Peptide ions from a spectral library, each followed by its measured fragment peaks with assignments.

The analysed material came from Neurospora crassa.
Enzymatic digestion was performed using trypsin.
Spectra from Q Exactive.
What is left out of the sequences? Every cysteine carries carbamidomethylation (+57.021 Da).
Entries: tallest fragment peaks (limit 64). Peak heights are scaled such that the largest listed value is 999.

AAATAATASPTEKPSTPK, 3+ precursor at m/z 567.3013
129.103 ... 999 = y(1)-H2O | 143.082 ... 409 = b(2) | 115.087 ... 393 = a(2) |
226.119 ... 297 = internal-AAT-H2O | 173.092 ... 232 | 244.166 ... 223 = y(2) |
984.536 ... 222 = y(9) | 529.301 ... 209 = y(5) | 297.156 ... 191 = b(4)-H2O |
155.082 ... 161 | 175.119 ... 160 | 145.097 ... 154 |
492.773 ... 154 = y(9) 2+ | 147.113 ... 141 = y(1) | 244.129 ... 136 = internal-AAT |
214.119 ... 127 = b(3) | 818.425 ... 112 | 110.072 ... 111 |
272.163 ... 109 | 186.124 ... 103 = a(3) | 216.136 ... 99 |
1071.565 ... 96 = y(10) | 917.497 ... 91 | 169.097 ... 88 |
536.287 ... 79 = y(10) 2+ | 271.661 ... 79 | 240.134 ... 78 |
199.108 ... 75 | 315.167 ... 72 = b(4) | 198.124 ... 68 |
657.388 ... 66 = y(6) | 269.161 ... 65 | 1142.592 ... 61 = y(11) |
741.372 ... 61 | 226.155 ... 61 = y(2)-H2O | 456.244 ... 60 = internal-PTEK |
130.086 ... 59 = y(1)-NH3 | 315.203 ... 58 | 100.076 ... 58 |
606.291 ... 55 | 368.192 ... 55 = b(5)-H2O | 157.097 ... 55 |
887.474 ... 54 = y(8) | 242.114 ... 53 | 719.353 ... 52 |
136.076 ... 52 | 573.333 ... 52 | 786.430 ... 51 = y(7) |
200.139 ... 51 | 657.842 ... 50 = y(13) 2+ | 398.205 ... 50 |
185.092 ... 50 | 181.098 ... 49 | 444.293 ... 49 |
159.077 ... 48 | 875.385 ... 44 | 297.189 ... 44 |
341.183 ... 40 | 171.113 ... 29 | 362.202 ... 28 |
101.071 ... 28 | 127.087 ... 27 | 256.166 ... 26 |
116.071 ... 25
Match probability: 0.99

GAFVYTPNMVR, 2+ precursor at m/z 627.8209
120.081 ... 999 = imm. F | 880.434 ... 416 = y(7) | 136.076 ... 349 = imm. Y |
276.134 ... 267 = b(3) | 175.119 ... 255 = y(1) | 143.118 ... 231 |
254.150 ... 225 | 129.103 ... 211 | 616.324 ... 189 = y(5) |
850.507 ... 178 | 110.072 ... 167 | 171.113 ... 166 |
527.258 ... 163 | 719.349 ... 162 | 519.269 ... 160 = y(4) |
717.373 ... 156 = y(6) | 159.092 ... 121 | 219.150 ... 120 |
648.312 ... 119 | 231.113 ... 105 | 244.166 ... 105 |
183.150 ... 96 | 704.366 ... 95 | 914.496 ... 94 |
671.338 ... 76 | 457.753 ... 72 | 862.412 ... 72 |
212.103 ... 71 = internal-PN | 175.086 ... 70 | 343.144 ... 69 = internal-PNM |
979.492 ... 68 | 147.113 ... 66 | 272.125 ... 64 |
157.134 ... 63 | 272.162 ... 62 | 560.313 ... 61 |
159.113 ... 59 | 600.306 ... 59 | 673.346 ... 59 |
325.188 ... 58 | 201.087 ... 58 | 101.071 ... 58 = a(2) |
183.113 ... 57 | 720.341 ... 56 | 169.134 ... 55 |
155.082 ... 53 | 756.473 ... 52 | 102.055 ... 50 |
903.466 ... 50 | 263.138 ... 49 = internal-VY | 448.228 ... 48 |
270.108 ... 48 | 599.294 ... 48 = y(5)-NH3 | 306.161 ... 47 |
211.144 ... 46 | 130.087 ... 45 | 832.438 ... 45 |
197.129 ... 44 | 184.073 ... 43 | 640.370 ... 39 |
201.124 ... 28 | 169.098 ... 28 | 115.087 ... 27 |
228.134 ... 27
Match probability: 0.99